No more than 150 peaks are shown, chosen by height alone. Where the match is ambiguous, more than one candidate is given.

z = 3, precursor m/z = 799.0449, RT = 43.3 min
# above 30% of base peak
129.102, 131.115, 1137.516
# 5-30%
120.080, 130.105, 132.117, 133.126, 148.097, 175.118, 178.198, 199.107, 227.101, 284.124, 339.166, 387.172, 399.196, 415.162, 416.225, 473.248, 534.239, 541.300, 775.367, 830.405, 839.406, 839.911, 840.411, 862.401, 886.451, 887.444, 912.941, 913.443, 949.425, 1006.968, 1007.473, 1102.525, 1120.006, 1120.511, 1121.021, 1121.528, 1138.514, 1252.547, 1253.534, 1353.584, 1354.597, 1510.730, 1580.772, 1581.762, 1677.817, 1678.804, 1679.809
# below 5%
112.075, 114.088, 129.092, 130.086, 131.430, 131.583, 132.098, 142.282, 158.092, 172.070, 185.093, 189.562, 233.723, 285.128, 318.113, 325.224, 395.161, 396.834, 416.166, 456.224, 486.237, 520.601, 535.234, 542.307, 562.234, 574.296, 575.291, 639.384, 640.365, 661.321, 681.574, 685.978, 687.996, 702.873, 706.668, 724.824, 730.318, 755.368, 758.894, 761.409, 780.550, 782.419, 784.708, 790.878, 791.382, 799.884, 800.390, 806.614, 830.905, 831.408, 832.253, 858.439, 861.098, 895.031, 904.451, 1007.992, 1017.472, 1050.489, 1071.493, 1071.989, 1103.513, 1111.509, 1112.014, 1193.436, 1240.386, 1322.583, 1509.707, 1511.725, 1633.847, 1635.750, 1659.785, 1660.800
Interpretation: [+28.0313]-QPEGMFPAK[+28.0313]TDSTSSNSTGPSGR (confidence 90%)
Modified residues: dimethylation on the N-terminus and dimethylation on K9
Error: +0.3 ppm
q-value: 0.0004
Neutral mass: 2394.113 Da
Labelled peaks: 175.118 y1; 416.225 y4; 473.248 y5; 574.296 y6; 661.321 y7; 775.367 y8; 862.401 y9; 949.425 y10; 1050.489 y11; 1137.516 y12; 1252.547 y13; 1353.584 y14; 1509.707 y15; 755.368 y15++; 1580.772 y16; 790.878 y16++; 1677.817 y17; 839.406 y17++; 912.941 y18++; 1006.968 y20++; 1071.493 y21++; 1120.006 y22++; 158.092 y1-NH3; 399.196 y4-NH3; 456.224 y5-NH3; 1659.785 y17-H2O; 1660.800 y17-NH3; 830.405 y17-H2O++; 1111.509 y22-NH3++; 129.102 a1; 185.093 int(PS); 199.107 int(PE-CO); 227.101 int(PE); 284.124 int(PEG); 318.113 int(EGM); 325.224 int(PAK[+28.0313]); 415.162 int(PEGM); 541.300 int(PAK[+28.0313]TD); 562.234 int(PEGMF); 120.080 Imm-F; 130.105 a1 isotope; 285.128 int(PEG) isotope; 416.166 int(PEGM) isotope; 542.307 int(PAK[+28.0313]TD) isotope; 791.382 y16++ isotope; 830.905 y17-H2O++ isotope; 831.408 y17-H2O++ 2nd isotope; 839.911 y17++ isotope; 840.411 y17++ 2nd isotope; 913.443 y18++ isotope; 1007.473 y20++ isotope; 1071.989 y21++ isotope; 1112.014 y22-NH3++ isotope; 1120.511 y22++ isotope; 1121.021 y22++ 2nd isotope; 1121.528 y22++ 3rd isotope; 1138.514 y12 isotope; 1354.597 y14 isotope; 1581.762 y16 isotope

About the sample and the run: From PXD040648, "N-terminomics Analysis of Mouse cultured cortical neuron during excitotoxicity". The sample was prepared from Mus musculus. The study asks which neuronal proteins are proteolytically processed during glutamate-induced excitotoxicity, using N-terminomics (TAILS) on cultured mouse cortical neurons. Untreated neurons and neurons treated with 100 µM glutamate, with or without 20 µM calpeptin, for 30 or 240 min were differentially dimethyl-labelled and combined 1:1, in three biological replicates. These runs appear to be fractions of a calpeptin plus glutamate, 240 min, replicate 3 mix. RIPA lysates, acetone precipitation, reduction/alkylation, light/heavy formaldehyde dimethylation, 1:1 mixing, trypsin digestion, polyglycerol-aldehyde negative selection of N-terminal peptides (TAILS), SDB-RPS desalting, fractionation, LC-MS/MS on LTQ-Orbitrap. Conditions of this sample: strain: C57BL/6; material: primary cortical neurons (embryonic, 7 days in vitro); medium: neurobasal medium with B27; extract: N-terminal peptide enrichment (TAILS); fraction: fraction 1. Proteins were subjected to digestion with trypsin. Instrument: LTQ Orbitrap (fragmentation by HCD).